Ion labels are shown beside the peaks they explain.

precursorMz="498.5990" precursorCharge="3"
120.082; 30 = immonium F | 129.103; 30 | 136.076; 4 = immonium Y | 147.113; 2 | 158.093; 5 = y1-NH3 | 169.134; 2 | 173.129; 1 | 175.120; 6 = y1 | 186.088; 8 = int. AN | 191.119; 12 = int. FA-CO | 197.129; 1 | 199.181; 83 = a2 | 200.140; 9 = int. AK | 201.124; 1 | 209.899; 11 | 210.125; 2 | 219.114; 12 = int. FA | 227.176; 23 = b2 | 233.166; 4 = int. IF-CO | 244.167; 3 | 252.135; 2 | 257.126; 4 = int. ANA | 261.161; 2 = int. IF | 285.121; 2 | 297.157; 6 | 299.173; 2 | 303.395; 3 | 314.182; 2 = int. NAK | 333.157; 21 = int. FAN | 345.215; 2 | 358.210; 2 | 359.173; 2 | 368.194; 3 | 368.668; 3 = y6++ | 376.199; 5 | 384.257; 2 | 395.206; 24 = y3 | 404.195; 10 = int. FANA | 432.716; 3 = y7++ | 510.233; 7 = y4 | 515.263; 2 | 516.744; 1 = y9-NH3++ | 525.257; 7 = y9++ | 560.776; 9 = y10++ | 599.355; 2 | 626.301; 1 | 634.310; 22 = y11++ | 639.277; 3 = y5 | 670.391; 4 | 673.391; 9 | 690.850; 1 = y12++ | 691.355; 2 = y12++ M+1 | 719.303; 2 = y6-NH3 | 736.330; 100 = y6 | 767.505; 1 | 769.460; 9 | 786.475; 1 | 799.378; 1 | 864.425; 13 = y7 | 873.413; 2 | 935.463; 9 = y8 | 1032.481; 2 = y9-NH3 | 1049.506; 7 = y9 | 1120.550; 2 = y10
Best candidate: LIFANAKPEDGYR, probability 99%
PTMs: none | Formula: C68H104N18O20 | Theoretical neutral mass: 1492.7674 Da | Precursor error: +5.2 ppm | Matched intensity: 80% | Bond coverage: 11 of 12 | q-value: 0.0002 | Peptide ends: one end was not made by the enzyme

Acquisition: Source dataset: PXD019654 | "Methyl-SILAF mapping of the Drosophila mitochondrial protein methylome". Sampled organism(s): Drosophila melanogaster. The sample was digested using trypsin. Frag. method: HCD.